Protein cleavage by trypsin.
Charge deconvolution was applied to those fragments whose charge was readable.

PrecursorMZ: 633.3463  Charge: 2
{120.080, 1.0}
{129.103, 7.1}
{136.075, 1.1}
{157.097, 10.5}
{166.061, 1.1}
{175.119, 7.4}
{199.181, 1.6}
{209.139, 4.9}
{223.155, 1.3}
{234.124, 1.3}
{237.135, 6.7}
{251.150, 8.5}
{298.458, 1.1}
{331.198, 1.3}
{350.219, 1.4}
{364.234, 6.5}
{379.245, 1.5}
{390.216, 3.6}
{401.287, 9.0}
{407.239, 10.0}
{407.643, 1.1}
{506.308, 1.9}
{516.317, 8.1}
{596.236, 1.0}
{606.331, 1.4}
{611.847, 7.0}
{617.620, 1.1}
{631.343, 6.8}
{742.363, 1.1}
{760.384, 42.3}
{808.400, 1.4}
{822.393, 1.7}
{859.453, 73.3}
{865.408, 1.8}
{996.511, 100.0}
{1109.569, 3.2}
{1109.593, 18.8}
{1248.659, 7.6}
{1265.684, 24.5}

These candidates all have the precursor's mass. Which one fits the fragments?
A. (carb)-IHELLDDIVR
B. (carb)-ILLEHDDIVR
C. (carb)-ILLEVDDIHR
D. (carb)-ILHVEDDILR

Answer: D

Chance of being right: 85%
What each peak is:
m/z 129.103: a1+
m/z 157.097: b1+
m/z 175.119: y1+
m/z 209.139: internal-HV-CO
m/z 223.155: internal-LH-CO
m/z 237.135: internal-HV
m/z 251.150: internal-LH
m/z 350.219: internal-LHV
m/z 379.245: a3+
m/z 401.287: y3+
m/z 407.239: b3+
m/z 506.308: b4+
m/z 516.317: y4+
m/z 631.343: y5+
m/z 760.384: y6+
m/z 859.453: y7+
m/z 865.408: b7+
m/z 996.511: y8+
m/z 1109.593: y9+
m/z 1265.684: p+